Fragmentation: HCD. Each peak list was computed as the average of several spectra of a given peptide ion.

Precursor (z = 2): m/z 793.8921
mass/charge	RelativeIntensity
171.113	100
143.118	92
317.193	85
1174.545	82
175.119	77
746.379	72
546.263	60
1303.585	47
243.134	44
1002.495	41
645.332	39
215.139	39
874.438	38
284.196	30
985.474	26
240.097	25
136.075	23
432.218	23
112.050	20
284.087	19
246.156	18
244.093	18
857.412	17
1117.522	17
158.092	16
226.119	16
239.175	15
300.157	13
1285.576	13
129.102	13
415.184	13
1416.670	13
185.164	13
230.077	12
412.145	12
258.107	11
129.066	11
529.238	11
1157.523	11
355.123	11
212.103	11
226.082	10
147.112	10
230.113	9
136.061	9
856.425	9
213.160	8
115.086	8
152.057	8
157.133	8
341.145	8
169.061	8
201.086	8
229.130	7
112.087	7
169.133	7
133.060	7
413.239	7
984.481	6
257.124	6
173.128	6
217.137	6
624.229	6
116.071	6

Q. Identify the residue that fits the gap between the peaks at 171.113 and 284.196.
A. The gap equals 113.083 and corresponds to leucine or isoleucine (L/I), which has a residue mass of 113.084.

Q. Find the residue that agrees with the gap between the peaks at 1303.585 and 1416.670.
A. A gap of 113.085 fits leucine or isoleucine (L/I), residue mass 113.084.

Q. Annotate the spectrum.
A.
y1	175.119
y2	246.156
y3	317.193
y4	432.218
y5	546.263
y6	645.332
y7	746.379
y8	874.438
y9	1002.495
y10	1117.522
y11	1174.545
y12	1303.585
y13	1416.670
b2	171.113
b3	284.196
b4	413.239
y1-17	158.092
y2-17	229.130
y5-17	529.238
y8-18	856.425
y8-17	857.412
y9-18	984.481
y9-17	985.474
y11-17	1157.523
y12-18	1285.576
a2	143.118
internal-VI-28	185.164
internal-QT-18	212.103
internal-VI	213.160
internal-IE-28	215.139
internal-ND	230.077
internal-QT	230.113
internal-IE	243.134
internal-DQ	244.093
internal-QQ	257.124
internal-DAA	258.107
internal-IEG	300.157
internal-IEGD	415.184
Imm-R-17	112.087

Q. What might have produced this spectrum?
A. AVIEGDQQTVNDAAR
Probability correct: 99%

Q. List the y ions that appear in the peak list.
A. y1, y2, y3, y4, y5, y6, y7, y8, y9, y10, y11, y12 and y13.

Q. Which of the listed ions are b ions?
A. b2, b3 and b4.

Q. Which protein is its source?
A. Hydrogenase maturation factor HypB (hypB, P0AAN3), residues 135 to 149.